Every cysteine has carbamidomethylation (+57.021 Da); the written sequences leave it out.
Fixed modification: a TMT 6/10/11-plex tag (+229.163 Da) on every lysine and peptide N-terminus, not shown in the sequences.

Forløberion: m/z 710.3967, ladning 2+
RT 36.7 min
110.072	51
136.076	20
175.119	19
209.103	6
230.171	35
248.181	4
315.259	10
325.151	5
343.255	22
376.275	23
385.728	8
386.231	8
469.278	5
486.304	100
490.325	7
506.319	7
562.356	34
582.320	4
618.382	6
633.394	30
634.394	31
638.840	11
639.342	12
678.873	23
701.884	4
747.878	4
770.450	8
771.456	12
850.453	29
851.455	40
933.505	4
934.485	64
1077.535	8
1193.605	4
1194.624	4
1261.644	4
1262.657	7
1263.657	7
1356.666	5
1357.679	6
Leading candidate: LFQSNDPTLR, probability 0.99
Modifications: only the fixed ones
Elemental formula: C60[13C]4H103N16[15N]O19
Calculated monoisotopic mass: 1418.7721 Da
Precursor error: +4.8 ppm
Explained intensity: 40%
Bonds covered: 5 of 9
Source protein: Coatomer subunit gamma-1 (Copg1, Q4AEF8)
Protein's organism: Rattus norvegicus
Peak assignments:
m/z 486.304: y4
m/z 934.485: b6
m/z 230.171: whole tag
m/z 343.255: b1
m/z 175.119: y1
m/z 315.259: a1
m/z 1077.535: y9
m/z 490.325: b2
m/z 618.382: b3
m/z 469.278: y4-NH3
m/z 701.884: p-NH3^2+

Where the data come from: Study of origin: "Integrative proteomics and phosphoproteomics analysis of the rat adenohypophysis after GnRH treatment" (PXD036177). The sample analysed here came from Rattus norvegicus. Experimental condition: material: adenohypophysis; multiplexed conditions: negative control and GnRH (gonadorelin) treated. Proteolysis was carried out with trypsin. How were the spectra acquired? On Q Exactive HF, using HCD.